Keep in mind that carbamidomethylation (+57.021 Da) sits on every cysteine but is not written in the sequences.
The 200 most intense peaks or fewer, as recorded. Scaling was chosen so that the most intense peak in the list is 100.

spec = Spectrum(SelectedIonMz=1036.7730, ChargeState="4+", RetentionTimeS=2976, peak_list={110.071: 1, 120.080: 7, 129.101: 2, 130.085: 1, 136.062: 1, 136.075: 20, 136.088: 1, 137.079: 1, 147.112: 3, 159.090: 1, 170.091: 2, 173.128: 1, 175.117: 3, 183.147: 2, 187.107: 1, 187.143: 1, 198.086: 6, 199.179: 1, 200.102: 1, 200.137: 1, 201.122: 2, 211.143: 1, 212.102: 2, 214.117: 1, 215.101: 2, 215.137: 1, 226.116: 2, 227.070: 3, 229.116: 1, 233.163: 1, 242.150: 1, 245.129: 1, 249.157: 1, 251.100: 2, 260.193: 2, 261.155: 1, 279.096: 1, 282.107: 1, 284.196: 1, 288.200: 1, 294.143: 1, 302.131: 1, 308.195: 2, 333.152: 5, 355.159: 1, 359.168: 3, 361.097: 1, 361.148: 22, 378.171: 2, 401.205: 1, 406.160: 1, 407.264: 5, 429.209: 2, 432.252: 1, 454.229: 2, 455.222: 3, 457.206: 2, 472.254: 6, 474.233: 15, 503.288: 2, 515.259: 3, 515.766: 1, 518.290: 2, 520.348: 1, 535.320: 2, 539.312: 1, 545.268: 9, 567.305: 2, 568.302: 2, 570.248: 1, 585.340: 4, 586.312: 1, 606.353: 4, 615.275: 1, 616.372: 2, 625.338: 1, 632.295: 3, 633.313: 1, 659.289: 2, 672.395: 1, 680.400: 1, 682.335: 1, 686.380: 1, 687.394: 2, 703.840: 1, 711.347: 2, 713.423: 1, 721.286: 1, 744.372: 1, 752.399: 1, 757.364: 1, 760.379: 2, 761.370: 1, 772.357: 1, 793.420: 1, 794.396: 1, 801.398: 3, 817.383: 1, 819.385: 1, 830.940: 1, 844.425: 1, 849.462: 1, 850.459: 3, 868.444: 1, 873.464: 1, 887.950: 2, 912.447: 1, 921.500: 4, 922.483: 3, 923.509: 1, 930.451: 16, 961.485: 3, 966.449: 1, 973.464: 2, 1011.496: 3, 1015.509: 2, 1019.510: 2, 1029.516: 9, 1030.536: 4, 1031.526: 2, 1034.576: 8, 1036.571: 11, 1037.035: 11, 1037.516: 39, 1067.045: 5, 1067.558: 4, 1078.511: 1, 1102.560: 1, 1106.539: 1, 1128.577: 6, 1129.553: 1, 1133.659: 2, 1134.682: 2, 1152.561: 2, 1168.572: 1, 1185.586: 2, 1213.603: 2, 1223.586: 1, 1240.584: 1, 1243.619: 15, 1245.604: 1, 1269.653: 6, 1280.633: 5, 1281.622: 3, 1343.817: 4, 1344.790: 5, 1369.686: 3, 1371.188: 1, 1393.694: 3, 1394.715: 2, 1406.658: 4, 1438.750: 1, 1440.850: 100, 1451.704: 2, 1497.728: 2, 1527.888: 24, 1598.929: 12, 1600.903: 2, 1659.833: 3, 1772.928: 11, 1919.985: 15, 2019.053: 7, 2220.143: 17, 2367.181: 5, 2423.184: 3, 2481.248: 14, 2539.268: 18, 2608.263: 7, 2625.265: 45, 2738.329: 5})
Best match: NPFLITDEVVDYISGGGFSNVFPRPPYQEEAVAQFLK
Chance of being right: 99%
Precursor error: -0.0 ppm | Bond coverage: 25 of 36 | Residues whose order the peaks leave open: N1-P2, I13-S14, P23-R24, P25-V32
Fragment annotation:
mz,ion
120.080,immonium F
129.101,y1-H2O
130.085,y1-NH3
136.075,immonium Y
137.079,immonium Y 13C
147.112,y1
173.128,int(IS-CO)
187.107,int(VD-CO)
187.143,int(IT-CO)
200.102,int(AQ)
201.122,int(IS)
212.102,b2
214.117,int(NV)
215.101,int(VD)
215.137,int(IT)
229.116,int(EV)
233.163,int(FL-CO)
242.150,int(AVA)
251.100,int(DY-CO)
260.193,y2
261.155,int(FL)
279.096,int(DY)
359.168,b3
407.264,y3
455.222,b4-NH3
472.254,b4
518.290,y4-NH3
535.320,y4
568.302,b5-NH3
585.340,b5
606.353,y5
615.275,int(PPYQE)
686.380,b6
760.379,y13^2
801.398,b7
912.447,b8-H2O
930.451,b8
1011.496,b9-H2O
1029.516,b9
1067.045,y18^2
1128.577,b10
1243.619,b11
1269.653,y23^2
1369.686,y25^2
1406.658,b12
1772.928,y15
1919.985,y16
2019.053,y17
2220.143,y19
2367.181,y20
2481.248,y22
2608.263,b24-NH3
2625.265,b24
2738.329,y25

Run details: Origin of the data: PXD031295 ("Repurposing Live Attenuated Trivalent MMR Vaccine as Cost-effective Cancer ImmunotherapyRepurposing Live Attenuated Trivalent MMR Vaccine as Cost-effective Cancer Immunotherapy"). The sample is from Mus musculus. Sample details: strain: Hepa 1-6 syngeneic tumor; material: tumor tissue, formalin-fixed paraffin-embedded. Protein digestion was performed with trypsin. What were the spectra measured on? Orbitrap Exploris 480.